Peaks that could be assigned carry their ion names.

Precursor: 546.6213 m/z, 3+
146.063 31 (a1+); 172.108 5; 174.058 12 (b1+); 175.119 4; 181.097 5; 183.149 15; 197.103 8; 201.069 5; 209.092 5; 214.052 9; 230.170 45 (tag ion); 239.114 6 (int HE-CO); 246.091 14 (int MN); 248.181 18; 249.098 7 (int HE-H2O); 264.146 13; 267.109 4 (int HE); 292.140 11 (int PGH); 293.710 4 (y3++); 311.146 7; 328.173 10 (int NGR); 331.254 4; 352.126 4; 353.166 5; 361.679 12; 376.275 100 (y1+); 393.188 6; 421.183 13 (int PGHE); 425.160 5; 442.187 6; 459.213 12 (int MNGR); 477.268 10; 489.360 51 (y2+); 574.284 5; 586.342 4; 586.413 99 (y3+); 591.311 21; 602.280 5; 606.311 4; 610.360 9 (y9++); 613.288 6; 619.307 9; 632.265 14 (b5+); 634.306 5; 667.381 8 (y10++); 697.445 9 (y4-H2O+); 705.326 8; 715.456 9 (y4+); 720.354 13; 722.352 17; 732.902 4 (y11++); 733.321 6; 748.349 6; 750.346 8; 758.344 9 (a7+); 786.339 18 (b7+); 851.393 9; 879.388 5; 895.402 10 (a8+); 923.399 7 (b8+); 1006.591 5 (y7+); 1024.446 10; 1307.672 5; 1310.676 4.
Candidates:
  (+42.01)-MMNGRPGHEPLK(+229.16) - secure, 99%
Formula: C67[13C]4H117N20[15N]O19S2
Theoretical neutral mass: 1636.8381 Da
Error: +2.4 ppm
Bonds covered: 9 of 11
Organism: Mus musculus
Order not fixed by the main ion series: G4-R5, P6-G7

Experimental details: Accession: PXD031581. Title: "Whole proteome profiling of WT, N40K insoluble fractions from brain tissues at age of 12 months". Material from Mus musculus was analysed. The peptides come from proteins digested with trypsin. Acquired on Q Exactive HF with HCD.